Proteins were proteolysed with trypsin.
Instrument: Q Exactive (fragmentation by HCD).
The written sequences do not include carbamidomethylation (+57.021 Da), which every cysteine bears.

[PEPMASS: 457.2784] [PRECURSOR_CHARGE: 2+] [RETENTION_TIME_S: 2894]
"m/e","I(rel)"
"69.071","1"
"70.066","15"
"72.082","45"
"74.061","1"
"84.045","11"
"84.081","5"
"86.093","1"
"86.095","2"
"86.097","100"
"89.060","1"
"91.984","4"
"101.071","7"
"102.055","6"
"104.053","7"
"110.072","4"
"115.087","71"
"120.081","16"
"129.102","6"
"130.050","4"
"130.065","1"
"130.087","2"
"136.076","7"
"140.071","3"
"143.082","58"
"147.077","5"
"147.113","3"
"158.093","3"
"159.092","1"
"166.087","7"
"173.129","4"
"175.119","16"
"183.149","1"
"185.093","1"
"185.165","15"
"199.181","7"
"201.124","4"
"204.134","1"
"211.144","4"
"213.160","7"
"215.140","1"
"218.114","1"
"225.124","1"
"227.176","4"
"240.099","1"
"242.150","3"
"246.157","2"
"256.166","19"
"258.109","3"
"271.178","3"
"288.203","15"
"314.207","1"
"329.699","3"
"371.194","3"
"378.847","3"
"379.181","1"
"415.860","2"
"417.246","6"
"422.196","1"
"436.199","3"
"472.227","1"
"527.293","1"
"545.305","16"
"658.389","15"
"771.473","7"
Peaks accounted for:
y1 +R	175.119
y2 +A	246.157
y5 +AEV	545.305
y6 +L	658.389
y6^2+	329.699
y7 +L	771.473
b2 +AA	143.082
b3 +L	256.166
y1-NH3	158.093
y5-H2O	527.293
a2	115.087
int(LL-CO)	199.181
int(LL)	227.176
int(AEVA)	371.194
Imm-V	72.082
Imm-E-H2O	84.045
Imm-L/I	86.097
Imm-E	102.055
Likeliest peptide: AALLAEVAR
Estimated probability: 98%
Other candidates: none
PTMs: none | Elemental formula: C40H72N12O12 | Cleavages seen: 5 of 8 | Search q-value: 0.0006 | Neutral mass: 912.542 Da